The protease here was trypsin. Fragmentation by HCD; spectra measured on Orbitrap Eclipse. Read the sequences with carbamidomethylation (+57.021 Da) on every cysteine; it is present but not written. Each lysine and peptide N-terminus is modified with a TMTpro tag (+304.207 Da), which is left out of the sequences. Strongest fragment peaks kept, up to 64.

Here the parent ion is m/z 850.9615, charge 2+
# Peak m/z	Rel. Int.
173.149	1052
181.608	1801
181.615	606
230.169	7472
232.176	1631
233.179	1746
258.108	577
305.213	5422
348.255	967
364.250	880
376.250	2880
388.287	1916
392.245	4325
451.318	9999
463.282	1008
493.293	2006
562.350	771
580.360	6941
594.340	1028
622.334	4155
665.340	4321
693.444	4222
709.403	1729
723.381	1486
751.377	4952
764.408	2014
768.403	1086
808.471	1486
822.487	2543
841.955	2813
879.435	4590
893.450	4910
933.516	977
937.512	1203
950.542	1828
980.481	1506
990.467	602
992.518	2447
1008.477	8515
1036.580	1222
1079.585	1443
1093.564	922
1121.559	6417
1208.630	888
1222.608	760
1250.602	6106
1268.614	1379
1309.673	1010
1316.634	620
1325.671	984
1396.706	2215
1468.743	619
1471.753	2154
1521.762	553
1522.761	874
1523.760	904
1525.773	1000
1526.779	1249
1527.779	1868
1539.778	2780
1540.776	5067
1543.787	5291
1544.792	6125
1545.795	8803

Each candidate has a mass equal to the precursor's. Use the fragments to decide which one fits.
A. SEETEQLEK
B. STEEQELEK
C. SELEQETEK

Candidate B.

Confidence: 99%
Peak assignments:
y1 +K	451.318
y2 +E	580.360
y3 +L	693.444
y4 +E	822.487
y5 +Q	950.542
y6 +E	1079.585
y7 +E	1208.630
y8 +T	1309.673
b1 +S	392.245
b2 +T	493.293
b3 +E	622.334
b4 +E	751.377
b5 +Q	879.435
b6 +E	1008.477
b7 +L	1121.559
b8 +E	1250.602
y2-H2O	562.350
y5-NH3	933.516
b6-H2O	990.467
a1	364.250
a3	594.340
a4	723.381
a6	980.481
a7	1093.564
a8	1222.608
precursor-H2O^2+	841.955
EQ internal	258.108
cleaved tag	305.213